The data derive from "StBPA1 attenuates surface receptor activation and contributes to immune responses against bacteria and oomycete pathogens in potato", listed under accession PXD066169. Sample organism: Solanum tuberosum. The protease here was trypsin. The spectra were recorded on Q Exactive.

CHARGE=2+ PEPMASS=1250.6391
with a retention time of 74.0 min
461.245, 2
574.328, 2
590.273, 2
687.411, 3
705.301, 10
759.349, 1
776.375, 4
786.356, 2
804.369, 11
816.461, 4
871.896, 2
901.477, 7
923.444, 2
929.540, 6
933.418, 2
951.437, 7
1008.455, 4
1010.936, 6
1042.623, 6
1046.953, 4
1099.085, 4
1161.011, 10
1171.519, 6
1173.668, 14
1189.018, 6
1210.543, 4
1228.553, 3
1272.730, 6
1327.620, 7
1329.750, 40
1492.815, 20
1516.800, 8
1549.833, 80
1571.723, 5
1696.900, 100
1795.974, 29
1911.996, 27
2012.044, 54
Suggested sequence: SSEK(cam)TDVFGYGVMLLELITGQR
Chance of being right: 65%
Next best: (cam)-SSEKTDVFGYGVMLLELITGQR (10%)
Same sequence; the site is what is uncertain.
Fragment matches (first sequence): 461.245 y4, 574.328 y5, 590.273 b5, 687.411 y6, 705.301 b6, 776.375 a7, 786.356 b7-H2O, 804.369 b7, 816.461 y7, 923.444 a8, 929.540 y8, 933.418 b8-H2O, 951.437 b8, 1008.455 b9, 1042.623 y9, 1099.085 y19++, 1171.519 b10, 1173.668 y10, 1210.543 b11-H2O, 1228.553 b11, 1272.730 y11, 1327.620 b12, 1329.750 y12, 1492.815 y13, 1549.833 y14, 1571.723 b14, 1696.900 y15, 1795.974 y16, 2012.044 y18